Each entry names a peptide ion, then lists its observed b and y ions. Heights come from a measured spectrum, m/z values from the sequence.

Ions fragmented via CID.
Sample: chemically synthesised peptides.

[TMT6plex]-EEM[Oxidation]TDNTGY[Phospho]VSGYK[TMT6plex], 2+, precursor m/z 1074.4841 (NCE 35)
ion at 359.213, 7 b1
ion at 376.276, 13 y1
ion at 488.255, 14 b2
ion at 539.339, 6 y2
ion at 596.361, 14 y3
ion at 635.291, 4 b3
ion at 683.393, 20 y4
ion at 736.339, 3 b4
ion at 782.461, 14 y5
ion at 851.365, 48 b5
ion at 965.408, 9 b6
ion at 1025.491, 100 y6
ion at 1066.456, 2 b7
ion at 1082.512, 11 y7
ion at 1123.478, 2 b8
ion at 1183.560, 11 y8
ion at 1297.603, 56 y9
ion at 1366.507, 5 b9
ion at 1412.630, 7 y10
ion at 1465.576, 7 b10
ion at 1513.677, 6 y11
ion at 1552.608, 1 b11
ion at 1609.629, 2 b12
ion at 1660.713, 4 y12
ion at 1772.692, 7 b13
ion at 1789.755, 1 y13

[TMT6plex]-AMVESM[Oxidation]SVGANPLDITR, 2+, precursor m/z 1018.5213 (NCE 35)
ion at 301.207, 12 b1
ion at 389.251, 81 y3
ion at 432.248, 56 b2
ion at 504.278, 25 y4
ion at 531.316, 44 b3
ion at 660.359, 75 b4
ion at 714.414, 56 y6
ion at 747.391, 38 b5
ion at 753.367, 6 y14^2+
ion at 828.457, 25 y7
ion at 894.426, 12 b6
ion at 899.495, 31 y8
ion at 956.516, 100 y9
ion at 981.458, 25 b7
ion at 1055.584, 25 y10
ion at 1080.527, 19 b8
ion at 1137.548, 12 b9
ion at 1142.616, 12 y11
ion at 1208.585, 12 b10
ion at 1289.652, 12 y12
ion at 1322.628, 50 b11
ion at 1376.684, 38 y13
ion at 1505.726, 12 y14
ion at 1647.792, 38 b14

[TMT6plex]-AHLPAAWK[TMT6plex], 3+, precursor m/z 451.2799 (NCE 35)
ion at 276.179, 6 b3^2+
ion at 281.681, 5 y2^2+
ion at 317.200, 2 y3^2+
ion at 324.705, 11 b4^2+
ion at 360.224, 49 b5^2+
ion at 376.276, 34 y1
ion at 395.742, 78 b6^2+
ion at 401.245, 100 y5^2+
ion at 438.266, 20 b2
ion at 457.787, 3 y6^2+
ion at 488.782, 15 b7^2+
ion at 551.350, 87 b3
ion at 562.355, 49 y2
ion at 633.392, 29 y3
ion at 704.429, 8 y4
ion at 719.440, 2 b5
ion at 790.477, 6 b6
ion at 801.482, 6 y5